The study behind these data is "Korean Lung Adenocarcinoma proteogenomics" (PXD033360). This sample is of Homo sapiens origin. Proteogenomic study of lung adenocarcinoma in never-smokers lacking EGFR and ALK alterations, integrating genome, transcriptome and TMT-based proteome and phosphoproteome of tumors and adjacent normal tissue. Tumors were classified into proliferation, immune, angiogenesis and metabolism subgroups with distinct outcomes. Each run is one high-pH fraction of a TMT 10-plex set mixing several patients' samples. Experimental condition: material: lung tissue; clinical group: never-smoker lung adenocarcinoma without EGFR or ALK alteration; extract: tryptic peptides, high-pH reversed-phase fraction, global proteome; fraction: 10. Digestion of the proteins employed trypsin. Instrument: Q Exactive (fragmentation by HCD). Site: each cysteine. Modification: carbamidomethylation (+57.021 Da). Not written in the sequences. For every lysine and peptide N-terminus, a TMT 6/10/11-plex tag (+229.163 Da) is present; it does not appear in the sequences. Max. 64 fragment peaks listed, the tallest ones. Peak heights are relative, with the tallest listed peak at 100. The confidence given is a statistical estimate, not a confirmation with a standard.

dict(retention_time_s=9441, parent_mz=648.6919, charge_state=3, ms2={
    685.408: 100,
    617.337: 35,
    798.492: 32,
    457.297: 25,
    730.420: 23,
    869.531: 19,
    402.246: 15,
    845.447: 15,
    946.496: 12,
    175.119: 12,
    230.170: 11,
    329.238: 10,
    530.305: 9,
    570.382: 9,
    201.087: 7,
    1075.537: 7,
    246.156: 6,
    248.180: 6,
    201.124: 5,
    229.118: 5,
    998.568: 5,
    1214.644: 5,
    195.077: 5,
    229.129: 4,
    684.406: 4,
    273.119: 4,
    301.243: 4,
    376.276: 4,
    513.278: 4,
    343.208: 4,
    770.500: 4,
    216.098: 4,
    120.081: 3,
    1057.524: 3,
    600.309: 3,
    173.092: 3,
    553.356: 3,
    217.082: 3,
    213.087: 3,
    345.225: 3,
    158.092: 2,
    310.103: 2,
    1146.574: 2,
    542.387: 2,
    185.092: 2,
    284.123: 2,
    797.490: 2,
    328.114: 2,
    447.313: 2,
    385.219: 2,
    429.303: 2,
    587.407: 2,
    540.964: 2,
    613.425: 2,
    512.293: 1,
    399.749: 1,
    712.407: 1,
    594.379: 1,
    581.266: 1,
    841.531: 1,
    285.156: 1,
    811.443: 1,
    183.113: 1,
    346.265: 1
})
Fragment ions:
- 175.119: y1
- 246.156: y2
- 345.225: y3
- 402.246: y4
- 530.305: y5
- 617.337: y6
- 730.420: y7
- 845.447: y8
- 946.496: y9
- 1075.537: y10
- 1146.574: y11
- 329.238: b1
- 457.297: b2
- 570.382: b3
- 685.408: b4
- 798.492: b5
- 869.531: b6
- 998.568: b7
- 1214.644: b9
- 158.092: y1-17
- 229.129: y2-17
- 385.219: y4-17
- 513.278: y5-17
- 600.309: y6-17
- 712.407: y7-18
- 1057.524: y10-18
- 553.356: b3-17
- 301.243: a1
- 429.303: a2
- 542.387: a3
- 770.500: a5
- 841.531: a6
- 173.092: internal-AE-28
- 183.113: internal-LS-18
- 201.087: internal-AE
- 201.124: internal-LS
- 216.098: internal-SQ
- 217.082: internal-TD
- 229.118: internal-LD
- 273.119: internal-SQG
- 285.156: internal-QGV
- 230.170: whole tag
Top candidate: VQLDLAETDLSQGVAR (confident)
Chemical formula: C80[13C]4H143N22[15N]O29; Error: +0.6 ppm; Share of listed intensity explained: 89%; Cleavages seen: 15 of 15; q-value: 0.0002; Observed mass: 1943.054 Da; Residues the ladder does not order: none